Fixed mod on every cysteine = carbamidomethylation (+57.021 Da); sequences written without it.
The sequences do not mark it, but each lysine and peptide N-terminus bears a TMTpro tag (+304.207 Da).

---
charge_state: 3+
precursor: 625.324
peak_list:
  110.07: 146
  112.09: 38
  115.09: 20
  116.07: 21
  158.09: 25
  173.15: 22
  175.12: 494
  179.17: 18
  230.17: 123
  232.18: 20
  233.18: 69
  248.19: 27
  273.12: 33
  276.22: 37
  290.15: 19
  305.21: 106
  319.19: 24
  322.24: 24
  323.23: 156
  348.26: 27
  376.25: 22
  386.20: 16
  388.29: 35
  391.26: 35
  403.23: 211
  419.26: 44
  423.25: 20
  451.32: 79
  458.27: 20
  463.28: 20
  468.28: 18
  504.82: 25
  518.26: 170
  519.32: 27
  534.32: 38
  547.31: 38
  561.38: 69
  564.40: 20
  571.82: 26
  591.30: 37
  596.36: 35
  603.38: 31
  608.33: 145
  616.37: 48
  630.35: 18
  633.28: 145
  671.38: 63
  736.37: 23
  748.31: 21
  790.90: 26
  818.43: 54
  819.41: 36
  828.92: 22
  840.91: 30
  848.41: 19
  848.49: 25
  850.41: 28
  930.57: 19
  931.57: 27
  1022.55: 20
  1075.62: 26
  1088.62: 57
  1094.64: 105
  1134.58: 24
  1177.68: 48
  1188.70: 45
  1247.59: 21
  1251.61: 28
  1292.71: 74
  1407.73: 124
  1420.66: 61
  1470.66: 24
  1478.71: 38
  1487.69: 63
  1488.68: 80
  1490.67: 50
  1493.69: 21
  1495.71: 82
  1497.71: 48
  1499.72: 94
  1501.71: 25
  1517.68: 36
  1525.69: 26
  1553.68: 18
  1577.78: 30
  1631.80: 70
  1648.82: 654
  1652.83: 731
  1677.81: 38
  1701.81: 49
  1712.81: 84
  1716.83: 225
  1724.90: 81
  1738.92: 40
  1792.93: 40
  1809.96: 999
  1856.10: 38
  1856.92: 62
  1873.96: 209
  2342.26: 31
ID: NQM(+15.99)KDN(+0.98)DLDR
Estimated probability: 0.99
Runners-up: none found
Mods: oxidation on M3 and deamidation on N6; Monoisotopic mass: 1872.9497 Da; Intensity explained: 24%; Cleavages seen: 8 of 9; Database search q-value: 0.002; Precursor neutral mass: 1872.950 Da; Residues whose order the peaks leave open: M3-K4
Peak identities: imm. R-NH3 = 112.09; y1-NH3 = 158.09; y1 = 175.12; y2-NH3 = 273.12; y2 = 290.15; intact tag = 305.21; y3-NH3 = 386.20; a1 = 391.26; y3 = 403.23; b1 = 419.26; y4 = 518.26; a2 = 519.32; b2 = 547.31; b3-CH4SO = 630.35; y5 = 633.28; b7++ = 736.37; y6 = 748.31; b5-CH4SO = 1177.68; b6-CH4SO = 1292.71; b7-CH4SO = 1407.73; precursor = 1873.96

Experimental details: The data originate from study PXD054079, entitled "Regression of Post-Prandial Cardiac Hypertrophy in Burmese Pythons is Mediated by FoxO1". Species sampled: Python bivittatus. Sample details: material: heart ventricle tissue; mixed: pooled feeding timepoints (TMT multiplex). Cleavage enzyme: trypsin. For these measurements the instrument was Q Exactive HF-X. The peak lists were processed by MaxQuant, which moves fragments of known charge to their 1+ m/z.